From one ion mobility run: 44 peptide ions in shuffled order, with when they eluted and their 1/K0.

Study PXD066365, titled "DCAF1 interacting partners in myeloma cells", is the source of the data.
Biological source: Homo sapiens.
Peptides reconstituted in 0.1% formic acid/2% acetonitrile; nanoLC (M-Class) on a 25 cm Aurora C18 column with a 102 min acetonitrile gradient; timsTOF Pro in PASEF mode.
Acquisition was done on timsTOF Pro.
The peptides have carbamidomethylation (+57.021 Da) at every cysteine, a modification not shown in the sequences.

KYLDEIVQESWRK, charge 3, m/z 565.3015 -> 1/K0 0.828, RT 69.5 min
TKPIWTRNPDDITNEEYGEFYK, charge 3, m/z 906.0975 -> 1/K0 0.993, RT 81.2 min
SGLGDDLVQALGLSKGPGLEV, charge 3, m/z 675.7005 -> 1/K0 0.940, RT 110.8 min
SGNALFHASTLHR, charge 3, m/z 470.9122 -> 1/K0 0.757, RT 41.5 min
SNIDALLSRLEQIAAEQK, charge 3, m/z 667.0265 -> 1/K0 0.907, RT 107.0 min
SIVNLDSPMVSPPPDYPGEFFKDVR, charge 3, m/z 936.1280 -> 1/K0 1.016, RT 102.9 min
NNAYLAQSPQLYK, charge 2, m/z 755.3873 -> 1/K0 0.997, RT 63.1 min
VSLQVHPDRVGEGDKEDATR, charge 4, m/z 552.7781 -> 1/K0 0.863, RT 43.0 min
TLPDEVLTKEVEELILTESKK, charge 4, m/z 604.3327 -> 1/K0 0.863, RT 107.9 min
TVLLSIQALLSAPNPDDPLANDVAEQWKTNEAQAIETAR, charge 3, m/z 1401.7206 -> 1/K0 1.198, RT 113.0 min
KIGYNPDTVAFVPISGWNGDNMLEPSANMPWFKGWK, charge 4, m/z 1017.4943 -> 1/K0 1.085, RT 110.0 min
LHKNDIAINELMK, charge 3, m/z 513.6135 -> 1/K0 0.820, RT 56.5 min
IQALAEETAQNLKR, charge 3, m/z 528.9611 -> 1/K0 0.821, RT 52.3 min
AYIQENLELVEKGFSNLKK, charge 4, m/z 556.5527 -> 1/K0 0.811, RT 92.1 min
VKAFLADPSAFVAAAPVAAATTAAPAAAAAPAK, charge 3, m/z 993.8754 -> 1/K0 1.085, RT 98.0 min
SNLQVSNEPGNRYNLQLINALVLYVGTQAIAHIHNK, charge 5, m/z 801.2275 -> 1/K0 0.934, RT 112.1 min
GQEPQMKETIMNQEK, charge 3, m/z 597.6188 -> 1/K0 0.790, RT 45.4 min
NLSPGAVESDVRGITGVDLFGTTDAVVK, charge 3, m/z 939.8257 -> 1/K0 1.046, RT 104.2 min
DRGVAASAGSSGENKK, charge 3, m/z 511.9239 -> 1/K0 0.830, RT 11.0 min
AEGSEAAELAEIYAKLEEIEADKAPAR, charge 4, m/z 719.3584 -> 1/K0 0.947, RT 102.7 min
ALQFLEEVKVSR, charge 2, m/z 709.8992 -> 1/K0 0.989, RT 77.9 min
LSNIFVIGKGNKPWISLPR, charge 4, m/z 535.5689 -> 1/K0 0.881, RT 92.8 min
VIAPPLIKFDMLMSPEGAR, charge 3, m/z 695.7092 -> 1/K0 0.869, RT 103.2 min
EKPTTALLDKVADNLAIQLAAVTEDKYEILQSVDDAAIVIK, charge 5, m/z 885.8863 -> 1/K0 1.099, RT 117.6 min
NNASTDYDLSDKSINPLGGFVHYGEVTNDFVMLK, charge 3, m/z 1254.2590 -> 1/K0 1.193, RT 105.3 min
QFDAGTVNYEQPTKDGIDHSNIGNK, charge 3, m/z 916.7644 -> 1/K0 0.993, RT 60.9 min
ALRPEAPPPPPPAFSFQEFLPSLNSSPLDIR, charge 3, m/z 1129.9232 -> 1/K0 1.097, RT 111.2 min
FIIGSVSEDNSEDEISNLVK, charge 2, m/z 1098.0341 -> 1/K0 1.170, RT 97.2 min
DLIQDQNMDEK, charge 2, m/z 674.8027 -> 1/K0 0.943, RT 52.2 min
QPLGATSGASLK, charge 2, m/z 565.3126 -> 1/K0 0.882, RT 41.8 min
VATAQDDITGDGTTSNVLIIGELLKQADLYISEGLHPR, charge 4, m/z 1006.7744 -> 1/K0 1.144, RT 118.4 min
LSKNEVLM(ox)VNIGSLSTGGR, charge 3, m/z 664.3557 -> 1/K0 0.854, RT 78.3 min
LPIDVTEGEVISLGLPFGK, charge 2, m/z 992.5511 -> 1/K0 1.199, RT 110.1 min
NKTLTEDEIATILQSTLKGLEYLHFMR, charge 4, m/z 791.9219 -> 1/K0 1.008, RT 115.9 min
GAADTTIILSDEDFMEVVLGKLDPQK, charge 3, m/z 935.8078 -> 1/K0 1.110, RT 116.2 min
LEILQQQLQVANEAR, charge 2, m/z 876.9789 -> 1/K0 1.066, RT 82.8 min
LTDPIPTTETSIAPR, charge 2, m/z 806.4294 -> 1/K0 1.045, RT 74.8 min
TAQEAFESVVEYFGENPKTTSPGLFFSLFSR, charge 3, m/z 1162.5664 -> 1/K0 1.145, RT 116.6 min
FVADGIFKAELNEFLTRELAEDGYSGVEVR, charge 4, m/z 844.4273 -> 1/K0 1.040, RT 110.5 min
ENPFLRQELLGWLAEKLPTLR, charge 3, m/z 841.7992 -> 1/K0 1.078, RT 109.5 min
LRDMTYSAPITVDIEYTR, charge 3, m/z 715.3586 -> 1/K0 0.887, RT 86.5 min
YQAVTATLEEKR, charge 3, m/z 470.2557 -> 1/K0 0.751, RT 44.5 min
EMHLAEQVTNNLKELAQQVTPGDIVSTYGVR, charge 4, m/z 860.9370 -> 1/K0 1.072, RT 108.3 min
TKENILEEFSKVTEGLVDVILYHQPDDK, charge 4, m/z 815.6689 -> 1/K0 1.013, RT 118.2 min